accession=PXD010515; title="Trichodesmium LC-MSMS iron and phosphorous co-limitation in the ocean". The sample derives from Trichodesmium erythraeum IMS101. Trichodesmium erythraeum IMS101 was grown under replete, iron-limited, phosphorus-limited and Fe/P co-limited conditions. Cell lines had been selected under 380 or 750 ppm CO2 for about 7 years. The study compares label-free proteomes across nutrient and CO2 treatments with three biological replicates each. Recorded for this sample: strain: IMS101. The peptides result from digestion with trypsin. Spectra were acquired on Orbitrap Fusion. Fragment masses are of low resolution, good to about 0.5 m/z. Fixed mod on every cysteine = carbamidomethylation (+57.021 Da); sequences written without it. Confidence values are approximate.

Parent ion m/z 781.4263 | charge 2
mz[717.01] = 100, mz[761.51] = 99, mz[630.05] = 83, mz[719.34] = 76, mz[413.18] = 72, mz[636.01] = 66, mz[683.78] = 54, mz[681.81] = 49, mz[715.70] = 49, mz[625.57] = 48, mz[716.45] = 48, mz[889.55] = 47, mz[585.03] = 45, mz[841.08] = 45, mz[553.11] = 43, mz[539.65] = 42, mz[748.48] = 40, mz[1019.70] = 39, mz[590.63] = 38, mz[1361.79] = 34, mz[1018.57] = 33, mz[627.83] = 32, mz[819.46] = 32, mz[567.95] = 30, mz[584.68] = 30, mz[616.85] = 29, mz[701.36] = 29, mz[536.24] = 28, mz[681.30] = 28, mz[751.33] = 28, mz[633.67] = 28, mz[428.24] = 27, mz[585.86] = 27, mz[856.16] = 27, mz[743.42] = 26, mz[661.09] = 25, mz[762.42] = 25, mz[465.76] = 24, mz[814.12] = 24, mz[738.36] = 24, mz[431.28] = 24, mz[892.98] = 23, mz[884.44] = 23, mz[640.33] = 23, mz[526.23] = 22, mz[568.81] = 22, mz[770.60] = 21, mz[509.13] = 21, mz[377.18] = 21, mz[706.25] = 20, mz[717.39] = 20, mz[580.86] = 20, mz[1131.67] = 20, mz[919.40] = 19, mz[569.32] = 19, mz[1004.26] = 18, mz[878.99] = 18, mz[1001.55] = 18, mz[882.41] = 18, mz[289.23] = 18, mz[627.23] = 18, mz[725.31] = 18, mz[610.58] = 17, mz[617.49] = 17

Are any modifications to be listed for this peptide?
The answer is no.

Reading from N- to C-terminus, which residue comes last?
Arginine [R].

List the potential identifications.
- SIETIEKPTTSTVR, 0.99

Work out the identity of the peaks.
413.18 b4-H2O | 431.28 b4 | 526.23 b5-H2O | 616.85 y11++ | 681.81 y12++ | 743.42 y7-H2O | 761.51 y7 | 762.42 y7 13C | 889.55 y8 | 1001.55 y9-NH3 | 1018.57 y9 | 1131.67 y10 | 1361.79 y12

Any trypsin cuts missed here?
Count: 0.

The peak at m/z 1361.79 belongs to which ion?
The m/z 1361.79 peak is y12, meaning the last 12 residues (ETIEKPTTSTVR), charge 1+.

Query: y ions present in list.
y7, y8, y9, y10, y11 and y12.

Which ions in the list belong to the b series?
b4.